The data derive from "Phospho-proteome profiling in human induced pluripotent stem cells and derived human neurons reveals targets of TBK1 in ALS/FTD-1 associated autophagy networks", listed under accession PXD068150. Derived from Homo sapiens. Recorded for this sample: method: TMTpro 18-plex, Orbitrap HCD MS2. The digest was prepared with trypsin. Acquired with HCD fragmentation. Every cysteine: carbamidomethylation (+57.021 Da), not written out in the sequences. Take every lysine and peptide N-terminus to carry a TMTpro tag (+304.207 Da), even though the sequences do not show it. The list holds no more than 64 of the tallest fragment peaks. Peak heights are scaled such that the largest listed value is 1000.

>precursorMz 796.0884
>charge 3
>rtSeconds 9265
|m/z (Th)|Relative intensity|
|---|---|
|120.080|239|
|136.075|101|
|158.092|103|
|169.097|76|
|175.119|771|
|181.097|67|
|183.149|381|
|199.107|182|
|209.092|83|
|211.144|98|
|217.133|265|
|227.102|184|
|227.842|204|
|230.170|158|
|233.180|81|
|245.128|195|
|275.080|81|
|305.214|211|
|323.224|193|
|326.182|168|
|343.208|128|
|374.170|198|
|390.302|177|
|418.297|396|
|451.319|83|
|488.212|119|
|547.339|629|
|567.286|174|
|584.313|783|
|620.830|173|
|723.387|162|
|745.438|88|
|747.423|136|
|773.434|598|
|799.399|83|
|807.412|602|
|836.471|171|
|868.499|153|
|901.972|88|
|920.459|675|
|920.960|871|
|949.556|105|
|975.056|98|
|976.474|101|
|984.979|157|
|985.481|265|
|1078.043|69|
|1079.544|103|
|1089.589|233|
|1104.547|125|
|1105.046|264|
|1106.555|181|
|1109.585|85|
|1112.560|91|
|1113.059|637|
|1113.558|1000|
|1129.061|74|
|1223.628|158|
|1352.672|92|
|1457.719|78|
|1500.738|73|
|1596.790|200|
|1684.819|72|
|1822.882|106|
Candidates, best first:
1. IEPEPFENCLLRPGSPAR (0.90)
Modified residues: only the fixed ones
Chemical formula: C99[13C]7H169N27[15N]2O31S
Explained intensity: 67%
Organism: Homo sapiens
Observed mass: 2385.243 Da
What each peak is: 120.080 -> immonium F | 158.092 -> y1-NH3 | 169.097 -> PA internal | 175.119 -> y1 | 199.107 -> EP-CO internal | 209.092 -> EP-H2O internal | 217.133 -> PF-CO internal | 227.102 -> EP internal | 245.128 -> PF internal | 275.080 -> NC internal | 305.214 -> intact tag | 326.182 -> y3-NH3 | 343.208 -> y3 | 374.170 -> EPF internal | 390.302 -> a1 | 418.297 -> b1 | 488.212 -> PFEN internal | 547.339 -> b2 | 567.286 -> y6-NH3 | 584.313 -> y6 | 620.830 -> y11(2+) | 723.387 -> y7-NH3 | 745.438 -> a4 | 773.434 -> b4 | 807.412 -> y14(2+) | 836.471 -> y8-NH3 | 901.972 -> b12(2+) | 920.459 -> y16(2+) | 920.960 -> y16(2+) M+1 | 949.556 -> y9-NH3 | 976.474 -> y17-NH3(2+) | 984.979 -> y17(2+) | 985.481 -> y17(2+) M+1 | 1109.585 -> y10-NH3 | 1223.628 -> y11-NH3 | 1352.672 -> y12-NH3 | 1596.790 -> y14-NH3 | 1822.882 -> y16-NH3